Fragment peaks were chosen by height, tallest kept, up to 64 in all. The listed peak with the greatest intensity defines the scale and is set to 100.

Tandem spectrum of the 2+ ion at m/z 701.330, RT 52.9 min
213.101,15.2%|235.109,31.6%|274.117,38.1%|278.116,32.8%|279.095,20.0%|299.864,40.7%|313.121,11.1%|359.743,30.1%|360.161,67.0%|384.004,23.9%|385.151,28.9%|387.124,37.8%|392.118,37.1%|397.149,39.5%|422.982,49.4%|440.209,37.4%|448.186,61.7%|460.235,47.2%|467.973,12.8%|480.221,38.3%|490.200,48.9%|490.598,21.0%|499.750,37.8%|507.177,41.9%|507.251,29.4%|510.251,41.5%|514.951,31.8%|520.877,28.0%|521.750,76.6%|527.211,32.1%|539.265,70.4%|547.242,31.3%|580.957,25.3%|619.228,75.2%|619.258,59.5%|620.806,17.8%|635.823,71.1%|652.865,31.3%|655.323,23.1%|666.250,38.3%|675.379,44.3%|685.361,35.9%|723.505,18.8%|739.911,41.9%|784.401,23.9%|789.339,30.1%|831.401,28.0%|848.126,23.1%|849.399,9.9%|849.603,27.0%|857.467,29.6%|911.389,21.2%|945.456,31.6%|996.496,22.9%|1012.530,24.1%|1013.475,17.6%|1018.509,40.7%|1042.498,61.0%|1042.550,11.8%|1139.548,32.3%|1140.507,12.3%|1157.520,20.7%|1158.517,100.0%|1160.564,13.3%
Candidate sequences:
  IMDPNIVGNEHY (0.99)
Elemental formula: C61H92N16O20S
Share of listed intensity explained: 19%
Cleavages seen: 6 of 11
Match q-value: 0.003
From protein: ATP synthase F(1) complex catalytic subunit beta, mitochondrial (Atp5f1b, P56480)
Protein positions: 407-418
Neutral mass: 1400.645 Da
Peak labels: 521.750 is y9(2+), 360.161 is b3, 448.186 is y3, 1042.498 is y9, 619.258 is y5, 945.456 is y8, 831.401 is y7, 1157.520 is y10, 1140.507 is y10-17

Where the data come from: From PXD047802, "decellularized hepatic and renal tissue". Sample source (organism): Mus musculus. Decellularized scaffolds extracted with 4% CHAPS buffer, urea, on-filter (FASP) trypsin digestion, ZipTip C18 desalting; nanoHPLC 90 min 2–44% acetonitrile gradient on Impact II ESI-QTOF, label-free quantification. The sample was digested using trypsin. MS used: impact II.